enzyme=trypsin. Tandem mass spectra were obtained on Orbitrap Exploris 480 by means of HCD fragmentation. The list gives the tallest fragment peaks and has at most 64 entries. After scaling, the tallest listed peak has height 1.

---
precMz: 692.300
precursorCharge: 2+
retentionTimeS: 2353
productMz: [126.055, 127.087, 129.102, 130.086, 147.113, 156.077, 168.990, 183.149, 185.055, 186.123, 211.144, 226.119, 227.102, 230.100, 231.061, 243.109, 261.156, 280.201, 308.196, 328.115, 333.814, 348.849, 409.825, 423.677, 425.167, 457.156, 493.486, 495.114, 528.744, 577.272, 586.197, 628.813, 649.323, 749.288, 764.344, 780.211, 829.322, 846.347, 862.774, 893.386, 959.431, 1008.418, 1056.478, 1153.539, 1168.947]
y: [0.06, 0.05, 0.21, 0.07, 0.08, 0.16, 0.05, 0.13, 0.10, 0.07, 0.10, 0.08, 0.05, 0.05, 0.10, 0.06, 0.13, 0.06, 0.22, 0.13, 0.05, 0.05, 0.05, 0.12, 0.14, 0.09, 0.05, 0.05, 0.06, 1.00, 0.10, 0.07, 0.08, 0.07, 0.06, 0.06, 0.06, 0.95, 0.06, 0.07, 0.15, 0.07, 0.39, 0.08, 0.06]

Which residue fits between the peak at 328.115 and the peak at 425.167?
The residue matching the gap of 97.052 is proline (P), residue mass 97.053.

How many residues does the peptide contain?
It contains 12 residues.

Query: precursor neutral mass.
1382.585 Da, obtained as 2 × (m/z − 1.00728).

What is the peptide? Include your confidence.
DDPPLPEDDENK [99%]

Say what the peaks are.
| m/z | ion |
|---|---|
| 129.102 | y1-H2O |
| 130.086 | y1-NH3 |
| 147.113 | y1 |
| 183.149 | int PL-CO |
| 211.144 | int PL |
| 227.102 | int PE |
| 231.061 | b2 |
| 261.156 | y2 |
| 308.196 | int PPL |
| 328.115 | b3 |
| 423.677 | y7^2+ |
| 425.167 | b4 |
| 457.156 | int PEDD |
| 528.744 | y9^2+ |
| 577.272 | y10^2+ |
| 586.197 | int PEDDE |
| 649.323 | int PPLPED |
| 749.288 | y6 |
| 764.344 | b7 |
| 829.322 | y7-NH3 |
| 846.347 | y7 |
| 959.431 | y8 |
| 1056.478 | y9 |
| 1153.539 | y10 |

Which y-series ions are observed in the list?
y1, y2, y6, y7, y8, y9 and y10.

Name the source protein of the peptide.
S-phase kinase-associated protein 1 (LOC113508299, A0A7E5X1J7), residues 66 to 77.